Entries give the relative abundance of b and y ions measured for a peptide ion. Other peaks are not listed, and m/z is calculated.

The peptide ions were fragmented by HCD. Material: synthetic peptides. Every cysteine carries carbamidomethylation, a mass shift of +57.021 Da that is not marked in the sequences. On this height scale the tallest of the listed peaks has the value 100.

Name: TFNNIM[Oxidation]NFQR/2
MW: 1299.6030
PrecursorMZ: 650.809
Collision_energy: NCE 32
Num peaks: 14
175.1190 47 y1
249.1234 43 b2
303.1775 25 y2
363.1663 10 b3
450.2459 18 y3
477.2092 17 b4
526.7507 3 y8++
564.2889 51 y4
590.2933 12 b5
600.2849 3 y9++
711.3243 100 y5
824.4083 41 y6
938.4512 35 y7
1052.4941 71 y8

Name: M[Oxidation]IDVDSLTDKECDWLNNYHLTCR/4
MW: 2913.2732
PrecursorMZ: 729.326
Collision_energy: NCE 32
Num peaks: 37
175.1190 17 y1
261.1267 54 b2
335.1496 14 y2
343.6738 37 y5++
376.1537 53 b3
425.2054 17 y6++
436.1973 57 y3
475.2221 13 b4
482.2269 17 y7++
539.2484 36 y8++
549.2814 80 y4
590.2490 8 b5
595.7904 19 y9++
636.9542 15 y14+++
675.2965 9 y15+++
686.3403 100 y5
688.8300 33 y10++
746.3435 18 y11++
775.6844 35 y18+++
790.3651 5 b7
814.0267 45 y19+++
826.3588 23 y12++
847.0495 27 y20+++
849.4036 35 y6
885.3918 50 y21+++
890.8801 31 y13++
923.0865 5 y22+++
954.9276 20 y14++
963.4465 39 y7
1012.4411 23 y15++
1062.9650 32 y16++
1077.4894 60 y8
1119.5070 8 y17++
1163.0229 7 y18++
1190.5735 20 y9
1220.5365 15 y19++
1376.6528 9 y10

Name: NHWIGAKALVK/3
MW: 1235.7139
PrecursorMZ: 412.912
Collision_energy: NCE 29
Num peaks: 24
147.1128 88 y1
246.1812 27 y2
252.1091 100 b2
279.7023 13 y5++
315.2209 10 y6++
343.7316 14 y7++
359.2653 18 y3
400.2737 10 y8++
404.2166 3 b7++
430.3024 73 y4
438.1884 55 b3
439.7352 33 b8++
493.3133 19 y9++
496.2773 22 b9++
551.2725 19 b4
558.3973 20 y5
561.8428 10 y10++
608.2939 16 b5
629.4344 9 y6
679.3311 32 b6
686.4559 56 y7
799.5400 10 y8
807.4260 4 b7
878.4631 9 b8

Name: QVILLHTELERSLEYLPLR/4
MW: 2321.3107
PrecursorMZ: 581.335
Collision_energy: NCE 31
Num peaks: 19
175.1190 29 y1
193.1315 3 y3++
228.1343 8 b2
288.2030 4 y2
385.2558 45 y3
498.3398 4 y4
573.8351 8 y9++
585.9844 56 y14+++
623.6791 21 y15+++
638.3564 7 y10++
661.3738 51 y16+++
694.8984 27 y11++
699.0685 35 y17+++
759.4197 39 y12++
790.4457 7 y6
809.9436 100 y13++
878.4730 40 y14++
935.0151 17 y15++
991.5571 4 y16++

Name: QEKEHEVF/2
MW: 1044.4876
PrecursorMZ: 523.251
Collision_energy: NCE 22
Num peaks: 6
166.0863 20 y1
265.1547 11 y2
391.1774 8 b6++
440.7116 49 b7++
515.2460 100 b4
781.3475 7 b6

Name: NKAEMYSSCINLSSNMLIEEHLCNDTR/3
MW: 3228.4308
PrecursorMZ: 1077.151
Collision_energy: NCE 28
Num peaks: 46
175.1190 13 y1
243.1452 35 b2
276.1666 100 y2
314.1823 26 b3
391.1936 6 y3
443.2249 21 b4
458.2087 7 y7++
505.2365 9 y4
522.7300 5 y8++
574.2654 15 b5
587.2513 6 y9++
643.7933 9 y10++
649.7788 5 b11++
665.2672 38 y5
700.3354 12 y11++
706.3209 9 b12++
737.3287 19 b6
778.3512 36 y6
822.8771 4 y13++
824.3607 7 b7
850.3743 5 b15++
866.3931 6 y14++
909.9091 9 y15++
911.3928 7 b8
915.4101 42 y7
915.8946 9 b16++
966.4511 6 y16++
1023.4726 9 y17++
1044.4528 36 y8
1080.0146 7 y18++
1093.5000 5 b19++
1173.4954 61 y9
1184.5074 12 b10
1203.5459 10 y20++
1247.0620 21 y21++
1286.5793 42 y10
1298.5504 6 b11
1328.5936 15 y22++
1394.1139 7 y23++
1399.6635 25 y11
1411.6344 9 b12
1494.1537 15 y25++
1530.7040 7 y12
1644.7468 8 y13
1731.7789 12 y14
1818.8109 16 y15

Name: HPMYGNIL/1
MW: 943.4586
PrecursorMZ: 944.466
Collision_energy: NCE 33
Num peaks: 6
235.1190 100 b2
366.1594 14 b3
529.2228 12 b4
700.2872 8 b6
807.4069 19 y7
813.3712 21 b7

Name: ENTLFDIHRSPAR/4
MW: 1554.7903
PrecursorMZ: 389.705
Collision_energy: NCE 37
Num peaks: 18
175.1190 54 y1
241.8051 8 y6+++
244.0928 4 b2
246.1561 3 y2
279.4998 5 y7+++
293.6746 13 y5++
317.8421 2 y8+++
343.2088 14 y3
362.2041 77 y6++
366.8650 2 y9+++
418.7461 100 y7++
430.2408 30 y4
476.2565 83 y12+++
476.2596 83 y8++
549.7938 48 y9++
586.3420 3 y5
606.3358 12 y10++
656.8597 2 y11++

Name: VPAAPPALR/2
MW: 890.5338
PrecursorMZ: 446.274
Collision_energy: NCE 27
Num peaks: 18
175.1190 2 y1
197.1284 10 b2
228.6501 1 y4++
268.1656 7 b3
277.1765 11 y5++
288.2030 1 y2
312.6950 2 y6++
339.2027 9 b4
348.2136 1 y7++
359.2401 1 y3
396.7400 100 y8++
436.2554 1 b5
456.2929 4 y4
553.3456 46 y5
624.3828 18 y6
695.4199 27 y7
717.4294 1 b8
792.4727 6 y8

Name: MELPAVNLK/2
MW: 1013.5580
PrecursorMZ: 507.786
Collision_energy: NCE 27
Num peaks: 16
147.1128 1 y1
260.1969 1 y2
261.0904 88 b2
272.6763 1 y5++
321.2027 17 y6++
374.1744 16 b3
374.2398 4 y3
377.7447 12 y7++
471.2272 1 b4
473.3082 3 y4
542.2643 1 b5
544.3453 4 y5
641.3981 100 y6
754.4822 34 y7
868.4597 1 b8
883.5247 11 y8

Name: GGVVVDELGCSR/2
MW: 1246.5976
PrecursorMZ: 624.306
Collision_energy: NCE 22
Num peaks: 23
175.1190 2 y1
214.1186 43 b3
262.1510 7 y2
313.1870 63 b4
412.2554 33 b5
418.6820 1 y7++
422.1816 13 y3
468.2162 4 y8++
479.2031 59 y4
517.7504 25 y9++
527.2824 6 b6
567.2846 4 y10++
592.2872 25 y5
595.7953 1 y11++
656.3250 10 b7
721.3298 21 y6
769.4091 18 b8
826.4305 5 b9
836.3567 100 y7
935.4251 98 y8
986.4612 3 b10
1034.4935 21 y9
1073.4932 1 b11

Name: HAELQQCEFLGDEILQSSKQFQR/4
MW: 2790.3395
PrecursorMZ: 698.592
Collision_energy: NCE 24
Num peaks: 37
209.1033 2 b2
290.1479 11 b5++
338.1459 3 b3
354.1772 13 b6++
434.1925 10 b7++
450.2459 2 y3
451.2299 10 b4
498.7138 10 b8++
550.2933 2 y14+++
561.3067 4 y9++
572.2480 8 b9++
578.3045 2 y4
579.2885 22 b5
599.3161 4 y15+++
617.8488 4 y10++
628.7900 2 b10++
657.3008 1 b11++
682.3701 7 y11++
695.6738 4 y17+++
707.3471 19 b6
738.3600 3 y18+++
738.6880 2 b19+++
739.8835 11 y12++
768.3943 100 y13++
793.4315 1 y6
824.9363 47 y14++
867.3777 5 b7
880.4636 2 y7
898.4705 41 y15++
962.9918 20 y16++
996.4203 17 b8
1008.5221 2 y8
1043.0071 13 y17++
1107.0364 2 y18++
1107.5284 2 b19++
1121.6062 2 y9
1143.4888 10 b9

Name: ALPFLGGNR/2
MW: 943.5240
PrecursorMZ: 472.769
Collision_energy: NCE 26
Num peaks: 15
175.1190 1 y1
185.1284 5 b2
282.1812 1 b3
289.1619 1 y2
332.1823 1 y6++
346.1833 1 y3
380.7086 100 y7++
403.2048 15 y4
429.2496 1 b4
437.2507 1 y8++
516.2889 23 y5
542.3337 1 b5
599.3552 1 b6
663.3573 10 y6
760.4100 22 y7

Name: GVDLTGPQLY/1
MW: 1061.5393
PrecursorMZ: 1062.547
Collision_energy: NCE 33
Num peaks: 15
157.0972 11 b2
182.0812 28 y1
272.1241 68 b3
295.1652 8 y2
385.2082 14 b4
423.2238 15 y3
486.2558 29 b5
520.2766 100 y4
543.2773 16 b6
577.2980 24 y5
640.3301 4 b7
678.3457 8 y6
768.3887 9 b8
791.4298 3 y7
881.4727 5 b9